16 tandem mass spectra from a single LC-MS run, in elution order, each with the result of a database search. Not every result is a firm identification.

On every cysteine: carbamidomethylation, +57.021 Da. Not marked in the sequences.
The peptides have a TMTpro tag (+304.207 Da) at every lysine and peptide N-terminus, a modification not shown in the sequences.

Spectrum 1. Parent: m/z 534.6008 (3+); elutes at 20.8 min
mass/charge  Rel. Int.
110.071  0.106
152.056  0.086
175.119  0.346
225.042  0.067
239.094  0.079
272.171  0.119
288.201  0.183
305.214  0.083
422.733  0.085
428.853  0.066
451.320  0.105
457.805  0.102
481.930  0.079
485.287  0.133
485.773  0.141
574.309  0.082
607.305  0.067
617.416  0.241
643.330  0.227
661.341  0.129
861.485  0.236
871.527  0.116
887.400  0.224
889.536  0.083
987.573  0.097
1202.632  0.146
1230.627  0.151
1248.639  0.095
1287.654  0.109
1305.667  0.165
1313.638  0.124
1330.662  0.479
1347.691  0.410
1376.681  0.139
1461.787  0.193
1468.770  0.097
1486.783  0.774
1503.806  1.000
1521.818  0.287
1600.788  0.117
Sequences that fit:
  RREDS(+79.97)YHVR	very strong
Labelled peaks:
m/z 175.119: y_1
m/z 617.416: b_2
m/z 861.485: b_4
m/z 643.330: y_5-H3PO4
m/z 887.400: y_7-H3PO4
m/z 1230.627: b_7-H3PO4
m/z 110.071: Imm-H
m/z 422.733: b_4-NH3++
m/z 305.214: whole tag
m/z 574.309: y_4

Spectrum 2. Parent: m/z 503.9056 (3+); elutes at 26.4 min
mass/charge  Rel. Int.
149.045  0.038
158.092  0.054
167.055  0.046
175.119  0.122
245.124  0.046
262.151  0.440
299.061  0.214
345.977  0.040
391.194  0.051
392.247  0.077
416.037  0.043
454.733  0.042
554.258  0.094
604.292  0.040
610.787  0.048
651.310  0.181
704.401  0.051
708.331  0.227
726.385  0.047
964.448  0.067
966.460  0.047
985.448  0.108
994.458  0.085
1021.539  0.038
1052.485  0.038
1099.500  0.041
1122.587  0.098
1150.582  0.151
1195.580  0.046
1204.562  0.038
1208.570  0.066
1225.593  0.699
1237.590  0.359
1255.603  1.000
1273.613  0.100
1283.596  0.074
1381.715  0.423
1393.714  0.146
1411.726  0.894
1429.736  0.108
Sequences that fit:
  SS(+79.97)SRGPYESR	weak
  SSS(+79.97)RGPYESR	weak
Localization is not certain.
Labelled peaks for the first candidate:
m/z 262.151: y_2
m/z 708.331: y_6
m/z 651.310: y_5
m/z 1150.582: b_8-H3PO4
m/z 175.119: y_1
m/z 554.258: y_4
m/z 392.247: b_1
m/z 158.092: y_1-NH3
m/z 704.401: b_4-H3PO4
m/z 391.194: y_3
m/z 245.124: y_2-NH3
m/z 1021.539: b_7-H3PO4

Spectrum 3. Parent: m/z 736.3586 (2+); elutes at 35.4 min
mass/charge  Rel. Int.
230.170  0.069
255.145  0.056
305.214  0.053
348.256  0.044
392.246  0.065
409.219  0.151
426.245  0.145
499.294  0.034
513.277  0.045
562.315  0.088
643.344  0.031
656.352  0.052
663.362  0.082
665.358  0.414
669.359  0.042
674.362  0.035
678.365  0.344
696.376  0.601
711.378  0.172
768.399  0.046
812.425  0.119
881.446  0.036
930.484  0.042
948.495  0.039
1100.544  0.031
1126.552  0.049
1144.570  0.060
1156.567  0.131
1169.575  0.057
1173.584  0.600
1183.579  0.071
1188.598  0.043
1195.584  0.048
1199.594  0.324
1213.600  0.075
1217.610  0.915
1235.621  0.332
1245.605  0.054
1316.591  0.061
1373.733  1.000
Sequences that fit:
  STS(+79.97)TPTSPGPR	moderate
  ST(+79.97)STPTSPGPR	very weak
Localization is not certain.
Labelled peaks for the first candidate:
m/z 711.378: y_7
m/z 409.219: y_4-NH3
m/z 426.245: y_4
m/z 812.425: y_8
m/z 562.315: b_3-H3PO4
m/z 663.362: b_4-H3PO4
m/z 392.246: b_1
m/z 255.145: y_2-NH3
m/z 305.214: whole tag
m/z 513.277: y_5
m/z 948.495: b_7-H3PO4
m/z 881.446: y_9-H3PO4

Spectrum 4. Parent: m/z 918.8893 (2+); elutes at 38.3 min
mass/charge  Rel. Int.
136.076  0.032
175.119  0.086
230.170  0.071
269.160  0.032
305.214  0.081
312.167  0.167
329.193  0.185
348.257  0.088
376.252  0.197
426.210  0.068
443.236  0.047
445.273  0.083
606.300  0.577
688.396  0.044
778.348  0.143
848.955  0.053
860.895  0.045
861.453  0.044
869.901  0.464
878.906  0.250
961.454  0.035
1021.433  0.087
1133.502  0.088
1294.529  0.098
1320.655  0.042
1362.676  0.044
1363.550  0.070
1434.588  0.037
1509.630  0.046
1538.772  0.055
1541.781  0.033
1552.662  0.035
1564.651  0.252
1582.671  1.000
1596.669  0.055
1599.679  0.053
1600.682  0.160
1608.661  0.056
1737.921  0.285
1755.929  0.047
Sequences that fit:
  AS(+79.97)GSENEGDYNPGR	strong
Labelled peaks:
m/z 606.300: y_5
m/z 869.901: precursor-H3PO4++
m/z 376.252: b_1
m/z 329.193: y_3
m/z 312.167: y_3-NH3
m/z 778.348: y_7
m/z 1294.529: y_12
m/z 348.257: a_1
m/z 1133.502: b_9-H3PO4
m/z 1021.433: y_9
m/z 175.119: y_1
m/z 445.273: b_2-H3PO4
m/z 305.214: whole tag
m/z 1363.550: y_13-H3PO4
m/z 426.210: y_4-NH3
m/z 443.236: y_4
m/z 961.454: b_7-H3PO4
m/z 136.076: Imm-Y

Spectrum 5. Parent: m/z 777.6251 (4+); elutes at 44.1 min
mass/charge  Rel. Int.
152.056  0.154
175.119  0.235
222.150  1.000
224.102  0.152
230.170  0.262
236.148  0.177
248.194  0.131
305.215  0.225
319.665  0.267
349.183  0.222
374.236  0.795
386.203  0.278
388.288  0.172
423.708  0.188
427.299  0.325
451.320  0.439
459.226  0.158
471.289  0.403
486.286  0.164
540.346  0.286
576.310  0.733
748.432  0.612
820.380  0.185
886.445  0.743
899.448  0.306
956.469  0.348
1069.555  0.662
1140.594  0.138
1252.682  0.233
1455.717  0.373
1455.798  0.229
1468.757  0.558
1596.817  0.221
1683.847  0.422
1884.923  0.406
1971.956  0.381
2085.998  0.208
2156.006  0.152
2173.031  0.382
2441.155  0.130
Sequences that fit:
  S(+79.97)NS(+79.97)TETLSPAKSPSSSTGSIASSR	very weak
  SNS(+79.97)TETLS(+79.97)PAKSPSSSTGSIASSR	very weak
  S(+79.97)NSTETLS(+79.97)PAKSPSSSTGSIASSR	very weak
  SNS(+79.97)TETLSPAKS(+79.97)PSSSTGSIASSR	very weak
Localization is not certain.
Labelled peaks for the first candidate:
m/z 576.310: y_15+++
m/z 1884.923: b_11
m/z 1971.956: b_12
m/z 175.119: y_1
m/z 305.215: whole tag
m/z 349.183: y_3
m/z 2156.006: b_14

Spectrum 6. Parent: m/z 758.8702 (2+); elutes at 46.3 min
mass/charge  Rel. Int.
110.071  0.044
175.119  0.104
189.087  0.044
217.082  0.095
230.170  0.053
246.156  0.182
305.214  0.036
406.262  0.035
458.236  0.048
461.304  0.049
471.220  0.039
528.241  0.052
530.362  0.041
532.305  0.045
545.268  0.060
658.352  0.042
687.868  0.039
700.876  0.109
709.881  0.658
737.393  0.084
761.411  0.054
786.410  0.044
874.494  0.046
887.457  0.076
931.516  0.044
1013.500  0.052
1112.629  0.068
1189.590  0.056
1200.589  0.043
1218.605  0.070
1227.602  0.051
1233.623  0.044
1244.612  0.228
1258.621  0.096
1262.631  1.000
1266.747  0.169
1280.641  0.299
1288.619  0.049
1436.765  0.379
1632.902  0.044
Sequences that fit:
  TGS(+79.97)TGALGPSER	strong
Labelled peaks:
m/z 709.881: precursor-H3PO4++
m/z 175.119: y_1
m/z 887.457: y_9
m/z 545.268: y_5
m/z 761.411: b_6-H3PO4
m/z 1013.500: y_11-H3PO4
m/z 528.241: y_5-NH3
m/z 874.494: b_7-H3PO4
m/z 532.305: b_3-H3PO4
m/z 786.410: y_8
m/z 931.516: b_8-H3PO4
m/z 658.352: y_6
m/z 471.220: y_4-NH3
m/z 305.214: whole tag
m/z 406.262: b_1

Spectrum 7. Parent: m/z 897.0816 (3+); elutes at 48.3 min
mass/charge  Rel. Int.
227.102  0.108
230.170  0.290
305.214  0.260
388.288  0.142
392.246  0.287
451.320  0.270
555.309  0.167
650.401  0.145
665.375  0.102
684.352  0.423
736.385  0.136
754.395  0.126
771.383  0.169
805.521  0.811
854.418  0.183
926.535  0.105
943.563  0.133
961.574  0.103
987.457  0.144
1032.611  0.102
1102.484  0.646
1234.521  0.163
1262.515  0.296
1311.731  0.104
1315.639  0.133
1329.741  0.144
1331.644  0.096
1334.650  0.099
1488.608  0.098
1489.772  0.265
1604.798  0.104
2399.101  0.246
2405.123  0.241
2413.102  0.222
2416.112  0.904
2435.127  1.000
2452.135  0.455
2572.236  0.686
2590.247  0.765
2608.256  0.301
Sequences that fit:
  SYESSEDCPEAASS(+79.97)PTRK	strong
  SYESSEDCPEAAS(+79.97)SPTRK	very weak
Localization is not certain.
Labelled peaks for the first candidate:
m/z 805.521: y_4
m/z 1102.484: b_7
m/z 684.352: b_3
m/z 1262.515: b_8
m/z 392.246: b_1
m/z 451.320: y_1
m/z 1489.772: y_11-H3PO4
m/z 305.214: whole tag
m/z 771.383: b_4
m/z 555.309: b_2
m/z 1234.521: a_8
m/z 1329.741: y_10-H3PO4
m/z 987.457: b_6
m/z 1604.798: y_12-H3PO4
m/z 961.574: y_6-H3PO4
m/z 665.375: y_10-H3PO4++
m/z 1032.611: y_7-H3PO4
m/z 1488.608: b_10

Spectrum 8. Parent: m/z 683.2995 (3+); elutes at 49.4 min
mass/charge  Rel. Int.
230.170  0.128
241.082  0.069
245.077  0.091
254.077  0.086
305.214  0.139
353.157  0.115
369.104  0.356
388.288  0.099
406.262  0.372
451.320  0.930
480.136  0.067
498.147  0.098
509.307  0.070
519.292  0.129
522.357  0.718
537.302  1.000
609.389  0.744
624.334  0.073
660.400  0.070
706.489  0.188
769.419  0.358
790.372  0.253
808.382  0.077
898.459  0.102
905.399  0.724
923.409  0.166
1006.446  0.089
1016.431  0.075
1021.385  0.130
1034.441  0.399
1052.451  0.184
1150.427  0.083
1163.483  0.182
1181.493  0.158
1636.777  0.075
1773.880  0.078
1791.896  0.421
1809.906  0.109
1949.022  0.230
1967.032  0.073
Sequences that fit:
  TMSS(+79.97)DDEECSAK	strong
Labelled peaks:
m/z 537.302: b_2
m/z 451.320: y_1
m/z 609.389: y_3
m/z 522.357: y_2
m/z 406.262: b_1
m/z 769.419: y_4
m/z 1052.451: b_7-H3PO4
m/z 923.409: b_6-H3PO4
m/z 1181.493: b_8-H3PO4
m/z 305.214: whole tag
m/z 1021.385: b_6
m/z 519.292: b_2-H2O
m/z 898.459: y_5
m/z 245.077: int(DE)
m/z 1150.427: b_7
m/z 808.382: b_5-H3PO4
m/z 624.334: b_3
m/z 509.307: a_2

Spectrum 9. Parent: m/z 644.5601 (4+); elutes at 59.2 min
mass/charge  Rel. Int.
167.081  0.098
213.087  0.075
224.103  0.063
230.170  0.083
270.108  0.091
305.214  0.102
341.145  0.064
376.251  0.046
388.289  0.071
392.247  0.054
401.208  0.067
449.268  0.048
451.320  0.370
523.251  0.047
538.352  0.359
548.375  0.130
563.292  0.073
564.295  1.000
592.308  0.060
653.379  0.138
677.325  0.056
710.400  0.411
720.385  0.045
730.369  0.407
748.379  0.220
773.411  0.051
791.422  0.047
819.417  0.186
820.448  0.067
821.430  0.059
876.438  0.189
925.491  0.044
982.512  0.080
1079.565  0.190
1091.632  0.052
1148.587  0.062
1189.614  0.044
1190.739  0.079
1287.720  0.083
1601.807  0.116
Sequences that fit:
  SGDPSAGPDAGLS(+79.97)PGSQGDSK	very strong
Labelled peaks:
m/z 564.295: b_3
m/z 710.400: y_4
m/z 730.369: b_5-H2O
m/z 451.320: y_1
m/z 538.352: y_2
m/z 748.379: b_5
m/z 1079.565: y_8
m/z 876.438: b_7
m/z 819.417: b_6
m/z 653.379: y_3
m/z 1601.807: y_14-H3PO4
m/z 305.214: whole tag
m/z 270.108: int(GDP)
m/z 982.512: y_7
m/z 213.087: int(DP)
m/z 820.448: y_5-H2O
m/z 341.145: int(AGPD)
m/z 1148.587: y_9-H3PO4
m/z 821.430: y_5-NH3
m/z 392.247: b_1
m/z 449.268: b_2
m/z 791.422: a_6
m/z 720.385: a_5
m/z 925.491: y_6

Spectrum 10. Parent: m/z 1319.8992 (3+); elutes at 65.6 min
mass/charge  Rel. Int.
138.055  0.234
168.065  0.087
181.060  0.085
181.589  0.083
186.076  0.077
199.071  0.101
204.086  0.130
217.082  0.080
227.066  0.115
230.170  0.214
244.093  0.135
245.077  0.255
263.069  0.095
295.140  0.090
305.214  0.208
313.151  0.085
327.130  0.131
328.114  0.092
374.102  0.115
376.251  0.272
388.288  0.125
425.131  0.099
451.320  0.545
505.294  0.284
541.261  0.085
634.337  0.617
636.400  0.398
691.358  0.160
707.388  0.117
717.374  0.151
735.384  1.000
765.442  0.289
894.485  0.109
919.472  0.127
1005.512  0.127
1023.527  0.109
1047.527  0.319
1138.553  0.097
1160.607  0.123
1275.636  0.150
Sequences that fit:
  AEETPSQLDQDTQVQDM(+15.99)DEGS(+79.97)DDEEEGQK	weak
  AEETPSQLDQDT(+79.97)QVQDM(+15.99)DEGSDDEEEGQK	weak
Localization is not certain.
Labelled peaks for the first candidate:
m/z 735.384: b_4
m/z 634.337: b_3
m/z 451.320: y_1
m/z 636.400: y_3
m/z 1047.527: b_7
m/z 765.442: y_4
m/z 505.294: b_2
m/z 376.251: b_1
m/z 245.077: int(DE)
m/z 305.214: whole tag
m/z 717.374: b_4-H2O
m/z 1275.636: b_9
m/z 244.093: int(DQ)
m/z 1005.512: y_6-H2O
m/z 919.472: b_6
m/z 1160.607: b_8
m/z 707.388: a_4
m/z 227.066: int(DE-H2O)
m/z 894.485: y_5
m/z 1023.527: y_6
m/z 199.071: int(DT-H2O)
m/z 1138.553: y_7
m/z 263.069: int(DM(+15.99))
m/z 295.140: int(PSQ-H2O)
m/z 313.151: int(PSQ)
m/z 541.261: int(PSQLD)
m/z 217.082: int(DT)

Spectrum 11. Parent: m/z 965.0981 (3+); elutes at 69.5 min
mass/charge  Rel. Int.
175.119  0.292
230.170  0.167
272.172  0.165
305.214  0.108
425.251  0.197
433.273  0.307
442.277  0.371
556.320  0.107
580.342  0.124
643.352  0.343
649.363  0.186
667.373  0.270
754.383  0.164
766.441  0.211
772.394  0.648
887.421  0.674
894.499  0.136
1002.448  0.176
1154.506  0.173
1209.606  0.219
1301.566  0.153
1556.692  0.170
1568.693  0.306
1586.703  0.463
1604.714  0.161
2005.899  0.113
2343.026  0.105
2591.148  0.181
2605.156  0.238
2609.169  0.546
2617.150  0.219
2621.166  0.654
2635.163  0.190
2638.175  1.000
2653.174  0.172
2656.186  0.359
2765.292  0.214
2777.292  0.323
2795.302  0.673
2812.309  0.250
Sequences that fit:
  QFSVQAEDERES(+79.97)TDDESNPLGR	weak
  QFSVQAEDEREST(+79.97)DDESNPLGR	weak
Localization is not certain.
Labelled peaks for the first candidate:
m/z 887.421: y_8
m/z 772.394: y_7
m/z 1586.703: y_14-H3PO4
m/z 442.277: y_4
m/z 643.352: y_6
m/z 433.273: b_1
m/z 175.119: y_1
m/z 667.373: b_3
m/z 1209.606: b_8
m/z 766.441: b_4
m/z 425.251: y_4-NH3
m/z 649.363: b_3-H2O
m/z 1002.448: y_9
m/z 754.383: y_7-H2O
m/z 1301.566: y_12-H3PO4
m/z 894.499: b_5
m/z 580.342: b_2
m/z 305.214: whole tag
m/z 556.320: y_5

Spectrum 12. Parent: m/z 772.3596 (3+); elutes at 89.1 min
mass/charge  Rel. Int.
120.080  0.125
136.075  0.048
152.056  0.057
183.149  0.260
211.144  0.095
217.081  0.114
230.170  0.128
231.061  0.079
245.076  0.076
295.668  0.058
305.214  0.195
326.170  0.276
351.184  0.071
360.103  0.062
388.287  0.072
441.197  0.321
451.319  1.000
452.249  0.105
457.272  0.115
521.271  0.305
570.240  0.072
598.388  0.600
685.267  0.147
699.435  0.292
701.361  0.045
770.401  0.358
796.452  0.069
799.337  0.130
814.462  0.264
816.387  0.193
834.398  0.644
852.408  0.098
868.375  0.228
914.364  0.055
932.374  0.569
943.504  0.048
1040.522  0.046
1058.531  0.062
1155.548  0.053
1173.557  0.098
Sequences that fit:
  M(+15.99)S(+79.97)PTDPLDDEDTFK	very strong
Labelled peaks:
m/z 451.319: y_1
m/z 834.398: b_5-H3PO4
m/z 598.388: y_2
m/z 932.374: b_5
m/z 441.197: int(DPLD)
m/z 521.271: b_2-H3PO4
m/z 699.435: y_3
m/z 326.170: int(DPL)
m/z 814.462: y_4
m/z 183.149: int(PL-CO)
m/z 868.375: b_5-CH4SO
m/z 305.214: whole tag
m/z 685.267: int(PLDDED)
m/z 799.337: b_4-H2O
m/z 120.080: Imm-F
m/z 217.081: int(TD)
m/z 452.249: b_1
m/z 1173.557: y_7
m/z 211.144: int(PL)
m/z 231.061: int(DD)
m/z 245.076: int(DE)
m/z 570.240: int(PLDDE)
m/z 796.452: y_4-H2O
m/z 1058.531: y_6
m/z 360.103: int(DDE)
m/z 914.364: b_5-H2O
m/z 1155.548: y_7-H2O
m/z 943.504: y_5
m/z 1040.522: y_6-H2O

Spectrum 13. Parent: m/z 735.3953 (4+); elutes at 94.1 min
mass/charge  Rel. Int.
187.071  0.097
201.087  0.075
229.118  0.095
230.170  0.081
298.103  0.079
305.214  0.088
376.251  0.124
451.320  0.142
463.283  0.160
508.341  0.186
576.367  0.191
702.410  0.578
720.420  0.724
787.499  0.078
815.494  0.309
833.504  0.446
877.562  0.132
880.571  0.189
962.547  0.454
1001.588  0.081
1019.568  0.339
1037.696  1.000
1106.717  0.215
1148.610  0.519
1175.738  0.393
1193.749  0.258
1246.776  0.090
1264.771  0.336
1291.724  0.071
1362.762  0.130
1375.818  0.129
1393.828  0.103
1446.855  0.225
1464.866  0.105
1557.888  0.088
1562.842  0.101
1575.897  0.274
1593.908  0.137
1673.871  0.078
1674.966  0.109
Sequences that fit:
  ASLGSLEGEVEAEASS(+79.97)PKGK	strong
Labelled peaks:
m/z 1037.696: y_4
m/z 720.420: b_5
m/z 702.410: b_5-H2O
m/z 1148.610: b_9
m/z 962.547: b_7
m/z 833.504: b_6
m/z 1019.568: b_8
m/z 815.494: b_6-H2O
m/z 1193.749: y_6-H3PO4
m/z 1106.717: y_5-H3PO4
m/z 576.367: b_3
m/z 508.341: y_2
m/z 463.283: b_2
m/z 451.320: y_1
m/z 1593.908: y_10-H3PO4
m/z 1362.762: y_7
m/z 376.251: b_1
m/z 1464.866: y_9-H3PO4
m/z 1393.828: y_8-H3PO4
m/z 1562.842: y_9
m/z 187.071: int(EG)
m/z 229.118: int(EV)
m/z 305.214: whole tag
m/z 1673.871: y_10-H2O
m/z 201.087: int(EA)
m/z 1291.724: y_6

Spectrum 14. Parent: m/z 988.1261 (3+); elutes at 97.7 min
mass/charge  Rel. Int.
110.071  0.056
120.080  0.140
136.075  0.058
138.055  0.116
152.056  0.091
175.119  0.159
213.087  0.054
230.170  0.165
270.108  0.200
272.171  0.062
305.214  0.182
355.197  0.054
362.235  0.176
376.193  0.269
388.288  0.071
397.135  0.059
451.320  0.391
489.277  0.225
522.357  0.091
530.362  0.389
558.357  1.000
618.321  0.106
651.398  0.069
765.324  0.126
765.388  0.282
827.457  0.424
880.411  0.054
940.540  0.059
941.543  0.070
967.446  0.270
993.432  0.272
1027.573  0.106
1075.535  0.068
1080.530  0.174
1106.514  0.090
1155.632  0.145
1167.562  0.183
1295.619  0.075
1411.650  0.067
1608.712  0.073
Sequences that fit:
  GPVPGDLSQTS(+79.97)EDQSLSDFEISNR	strong
  GPVPGDLSQT(+79.97)SEDQSLSDFEISNR	very weak
Localization is not certain.
Labelled peaks for the first candidate:
m/z 558.357: b_3
m/z 827.457: b_6
m/z 530.362: a_3
m/z 765.388: y_6
m/z 967.446: y_8
m/z 376.193: y_3
m/z 489.277: y_4
m/z 270.108: int(PGD)
m/z 1167.562: y_10
m/z 305.214: whole tag
m/z 362.235: b_1
m/z 1080.530: y_9
m/z 175.119: y_1
m/z 1155.632: b_9
m/z 120.080: Imm-F
m/z 618.321: y_5
m/z 1027.573: b_8
m/z 1295.619: y_11
m/z 1608.712: y_14-H3PO4
m/z 941.543: b_7 isotope
m/z 940.540: b_7
m/z 880.411: y_7

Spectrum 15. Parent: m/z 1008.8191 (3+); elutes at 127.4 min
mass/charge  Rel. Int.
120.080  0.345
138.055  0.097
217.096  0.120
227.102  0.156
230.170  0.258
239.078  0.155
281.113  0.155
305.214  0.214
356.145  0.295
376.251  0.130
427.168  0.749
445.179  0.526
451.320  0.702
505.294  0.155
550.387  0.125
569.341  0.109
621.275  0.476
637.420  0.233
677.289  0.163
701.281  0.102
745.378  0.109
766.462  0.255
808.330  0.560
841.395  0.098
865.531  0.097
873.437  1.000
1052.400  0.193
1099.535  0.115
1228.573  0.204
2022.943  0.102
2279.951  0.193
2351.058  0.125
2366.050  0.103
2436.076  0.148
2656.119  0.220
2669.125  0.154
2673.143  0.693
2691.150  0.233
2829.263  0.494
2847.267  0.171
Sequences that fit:
  QQDS(+79.97)QPEEVMDVLEM(+15.99)VESVK	moderate
  QQDS(+79.97)QPEEVM(+15.99)DVLEMVESVK	very weak
Localization is not certain.
Labelled peaks for the first candidate:
m/z 873.437: b_5-H3PO4
m/z 451.320: y_1
m/z 356.145: int(PEE)
m/z 766.462: y_4
m/z 637.420: y_3
m/z 305.214: whole tag
m/z 1228.573: b_8-H3PO4
m/z 550.387: y_2
m/z 1099.535: b_7-H3PO4
m/z 745.378: b_4-H3PO4
m/z 701.281: int(PEEVMD)
m/z 865.531: y_5

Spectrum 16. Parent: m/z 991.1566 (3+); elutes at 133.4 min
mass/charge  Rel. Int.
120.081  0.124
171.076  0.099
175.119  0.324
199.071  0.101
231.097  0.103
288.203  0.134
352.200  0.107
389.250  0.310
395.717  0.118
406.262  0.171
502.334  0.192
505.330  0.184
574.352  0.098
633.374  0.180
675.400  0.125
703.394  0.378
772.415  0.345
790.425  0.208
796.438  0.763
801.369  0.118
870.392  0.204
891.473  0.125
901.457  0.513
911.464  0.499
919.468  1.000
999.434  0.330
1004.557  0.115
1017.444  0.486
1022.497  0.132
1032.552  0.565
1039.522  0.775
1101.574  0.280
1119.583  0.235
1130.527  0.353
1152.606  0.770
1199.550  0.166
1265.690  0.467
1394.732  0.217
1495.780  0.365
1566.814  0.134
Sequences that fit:
  TVS(+79.97)ESELSTSATELLQDYMLTLR	very strong
Labelled peaks:
m/z 919.468: b_6-H3PO4
m/z 1039.522: y_8
m/z 1152.606: y_9
m/z 796.438: y_6
m/z 1032.552: b_7-H3PO4
m/z 911.464: y_7
m/z 1017.444: b_6
m/z 1265.690: y_10
m/z 703.394: b_4-H3PO4
m/z 1495.780: y_12
m/z 1130.527: b_7
m/z 999.434: b_6-H2O
m/z 175.119: y_1
m/z 389.250: y_3
m/z 1119.583: b_8-H3PO4
m/z 1394.732: y_11
m/z 790.425: b_5-H3PO4
m/z 870.392: b_5-H2O
m/z 502.334: y_4
m/z 505.330: b_2
m/z 633.374: y_5
m/z 406.262: b_1
m/z 1199.550: b_8-H2O
m/z 1566.814: y_13
m/z 288.203: y_2
m/z 1022.497: y_8-NH3
m/z 801.369: b_4
m/z 231.097: int(TE)
m/z 574.352: b_3-H3PO4

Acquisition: Sampled organism(s): Mus musculus. The study asks whether the phosphatases Phlpp1 and Phlpp2 regulate endochondral ossification and how their loss changes chondrocyte signaling. Chondrocytes from wild type, Phlpp1-/-, Phlpp2-/- and Phlpp1/2 double knockout mice were profiled by TMTpro-multiplexed total and phospho-proteomics, alongside transcriptomics. Experimental condition: material: chondrocytes; extract: phosphopeptide enriched (Fe-NTA); fraction: 10. The proteins underwent trypsin digestion. Spectrometer: Orbitrap Fusion Lumos.